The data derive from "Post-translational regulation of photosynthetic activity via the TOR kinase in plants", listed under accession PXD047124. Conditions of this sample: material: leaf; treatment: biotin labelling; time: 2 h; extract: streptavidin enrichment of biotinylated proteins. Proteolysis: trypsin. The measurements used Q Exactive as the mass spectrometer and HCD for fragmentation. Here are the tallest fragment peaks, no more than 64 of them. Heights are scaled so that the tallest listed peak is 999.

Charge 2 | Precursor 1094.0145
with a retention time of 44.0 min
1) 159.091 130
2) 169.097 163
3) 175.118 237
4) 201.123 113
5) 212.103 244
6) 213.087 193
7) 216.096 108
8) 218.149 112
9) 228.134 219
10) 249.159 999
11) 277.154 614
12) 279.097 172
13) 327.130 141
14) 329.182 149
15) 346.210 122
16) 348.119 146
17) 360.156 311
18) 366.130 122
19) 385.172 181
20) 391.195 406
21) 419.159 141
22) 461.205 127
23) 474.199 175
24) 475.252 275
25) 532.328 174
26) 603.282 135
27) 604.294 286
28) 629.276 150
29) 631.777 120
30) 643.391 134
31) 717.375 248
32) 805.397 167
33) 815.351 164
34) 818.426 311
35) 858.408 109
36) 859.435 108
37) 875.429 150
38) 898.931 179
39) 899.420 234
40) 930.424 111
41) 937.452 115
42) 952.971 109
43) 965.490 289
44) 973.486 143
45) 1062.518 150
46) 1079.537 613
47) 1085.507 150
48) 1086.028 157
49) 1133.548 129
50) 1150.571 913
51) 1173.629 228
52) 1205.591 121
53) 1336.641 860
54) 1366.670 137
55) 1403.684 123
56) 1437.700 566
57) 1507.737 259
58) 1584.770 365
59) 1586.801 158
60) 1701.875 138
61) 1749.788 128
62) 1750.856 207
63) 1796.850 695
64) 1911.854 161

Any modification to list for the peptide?
No, nothing to report.

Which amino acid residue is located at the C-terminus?
Residue: lysine (K).

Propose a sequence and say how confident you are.
YINPDFTWANFTLEEQAK
ID confidence: 90%
Alternative assignments: none close

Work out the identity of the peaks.
159.091	immonium W
201.123	y2-NH3
212.103	int(NP)
213.087	int(PD)
218.149	y2
228.134	int(IN)
249.159	a2
277.154	b2
327.130	int(NPD)
329.182	y3-NH3
346.210	y3
360.156	int(PDF)
391.195	b3
461.205	int(PDFT)
474.199	int(NPDF)
475.252	y4
603.282	b5
604.294	y5
717.375	y6
818.426	y7
898.931	y15^2
965.490	y8
1062.518	y9-NH3
1079.537	y9
1085.507	precursor-NH3^2
1133.548	y10-NH3
1150.571	y10
1336.641	y11
1437.700	y12
1584.770	y13
1796.850	y15

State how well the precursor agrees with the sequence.
The calculated m/z is 1094.0233, so the error is -8.0 ppm.

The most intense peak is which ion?
It is a2 at m/z 249.159: the first 2 residues (YI), charge 1+, minus CO.

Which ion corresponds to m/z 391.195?
You are looking at b3 at m/z 391.195, which corresponds to the first 3 residues (YIN), charge 1+.